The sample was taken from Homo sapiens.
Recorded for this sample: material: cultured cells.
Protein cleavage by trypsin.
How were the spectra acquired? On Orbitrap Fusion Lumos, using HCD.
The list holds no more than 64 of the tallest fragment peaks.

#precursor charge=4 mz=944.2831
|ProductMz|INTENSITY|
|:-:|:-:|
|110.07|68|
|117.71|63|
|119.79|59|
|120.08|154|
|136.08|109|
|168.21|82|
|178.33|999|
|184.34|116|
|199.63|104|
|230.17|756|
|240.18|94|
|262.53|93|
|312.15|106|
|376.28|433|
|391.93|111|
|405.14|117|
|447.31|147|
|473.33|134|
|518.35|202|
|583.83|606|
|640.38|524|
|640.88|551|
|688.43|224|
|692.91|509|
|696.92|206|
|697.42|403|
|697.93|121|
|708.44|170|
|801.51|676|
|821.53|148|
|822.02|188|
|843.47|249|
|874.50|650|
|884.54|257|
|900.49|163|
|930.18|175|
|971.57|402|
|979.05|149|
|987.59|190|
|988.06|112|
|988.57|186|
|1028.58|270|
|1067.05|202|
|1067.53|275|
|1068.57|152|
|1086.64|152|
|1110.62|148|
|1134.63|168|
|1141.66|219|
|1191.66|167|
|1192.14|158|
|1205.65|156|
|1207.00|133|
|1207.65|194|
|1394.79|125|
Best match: (+229.16)-TK(+229.16)YWELIYEDSMDLIAK(+229.16)LPC(+57.02)VAAK(+229.16)
Confidence: 0.90
Modified residues: a TMT 6/10/11-plex tag on the N-terminus, a TMT 6/10/11-plex tag on K2, a TMT 6/10/11-plex tag on K17, carbamidomethylation on C20 and a TMT 6/10/11-plex tag on K24 | Elemental formula: C163[13C]16H285N33[15N]4O46S2 | Share of listed intensity explained: 40% | Bond coverage: 11 of 23 | Taxon: Homo sapiens | Neutral mass: 3773.103 Da | Order taken from the database: T1-E5, Y8-D10, S11-D13, A16-K17, P19-V21
Marked peaks:
376.28	y1
447.31	y2
518.35	y3
874.50	y6
987.59	y7
708.44	y9^2
821.53	y11^2
988.06	y14^2
1191.66	y17^2
583.83	b5^2
640.38	b6^2
696.92	b7^2
900.49	b10^2
1067.05	b13^2
136.08	immonium Y
230.17	tag ion
640.88	b6^2 13C